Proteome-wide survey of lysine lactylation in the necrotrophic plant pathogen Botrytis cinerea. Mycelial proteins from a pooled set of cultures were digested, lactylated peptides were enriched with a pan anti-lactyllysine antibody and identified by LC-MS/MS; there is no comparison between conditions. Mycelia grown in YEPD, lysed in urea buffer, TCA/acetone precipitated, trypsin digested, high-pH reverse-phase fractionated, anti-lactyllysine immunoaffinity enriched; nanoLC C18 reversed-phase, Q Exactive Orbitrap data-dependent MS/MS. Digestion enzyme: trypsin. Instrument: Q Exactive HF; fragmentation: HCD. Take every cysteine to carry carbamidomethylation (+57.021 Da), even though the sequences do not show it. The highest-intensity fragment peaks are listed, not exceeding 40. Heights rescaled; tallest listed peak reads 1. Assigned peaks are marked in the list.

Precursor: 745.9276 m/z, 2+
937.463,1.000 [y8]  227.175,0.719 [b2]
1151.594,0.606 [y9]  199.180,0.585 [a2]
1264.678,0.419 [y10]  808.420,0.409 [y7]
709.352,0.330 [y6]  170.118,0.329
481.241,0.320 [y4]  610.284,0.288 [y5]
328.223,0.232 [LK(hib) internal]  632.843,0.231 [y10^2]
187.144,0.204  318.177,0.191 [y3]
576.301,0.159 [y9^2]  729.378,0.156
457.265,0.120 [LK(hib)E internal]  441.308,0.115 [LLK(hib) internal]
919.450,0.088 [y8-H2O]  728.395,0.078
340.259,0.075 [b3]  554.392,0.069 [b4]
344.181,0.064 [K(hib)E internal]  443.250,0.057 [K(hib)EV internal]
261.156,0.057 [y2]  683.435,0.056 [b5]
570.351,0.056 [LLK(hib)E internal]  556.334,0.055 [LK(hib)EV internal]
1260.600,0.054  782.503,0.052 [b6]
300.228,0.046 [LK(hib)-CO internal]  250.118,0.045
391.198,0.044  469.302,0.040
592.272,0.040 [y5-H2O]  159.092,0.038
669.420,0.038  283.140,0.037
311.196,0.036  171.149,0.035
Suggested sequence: LLLK(hib)EVVEYGNK
Assignment confidence: probable
Modified residues: hydroxyisobutyrylation on K4 | Formula: C69H115N15O21 | Monoisotopic mass: 1489.8392 Da | Intensity explained: 85% | Cleavages seen: 9 of 11 | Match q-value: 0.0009 | Neutral mass: 1489.841 Da | Residues whose order the peaks leave open: N11-K12